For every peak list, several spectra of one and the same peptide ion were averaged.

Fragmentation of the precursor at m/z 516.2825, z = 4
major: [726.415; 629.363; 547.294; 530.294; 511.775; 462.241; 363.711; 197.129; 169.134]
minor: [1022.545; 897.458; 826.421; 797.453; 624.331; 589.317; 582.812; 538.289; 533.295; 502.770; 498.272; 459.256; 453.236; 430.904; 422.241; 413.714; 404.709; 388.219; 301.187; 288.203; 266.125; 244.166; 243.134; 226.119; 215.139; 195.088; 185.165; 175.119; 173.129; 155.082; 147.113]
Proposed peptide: GHAKPYTAPVAATAPVAASGPK (near certain, 99%)
Modifications: none
Formula: C93H148N26O27
Theoretical neutral mass: 2061.1007 Da
Protein's organism: Escherichia coli
Ions assigned:
mz,ion
147.113,y1
155.082,GP internal
169.134,PV-CO internal
195.088,b2
197.129,PV internal
244.166,y2
266.125,b3
301.187,y3
363.711,y8^2
388.219,y4
404.709,b8-H2O^2
413.714,b8^2
453.236,b9-H2O^2
459.256,y5
462.241,b9^2
502.770,b10-H2O^2
511.775,b10^2
530.294,y6
538.289,b11-H2O^2
547.294,b11^2
582.812,b12^2
624.331,b13-H2O^2
629.363,y7
726.415,y8
797.453,y9
826.421,b8
1022.545,b10

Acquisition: Sampled organism(s): Escherichia coli. Acquired with HCD fragmentation.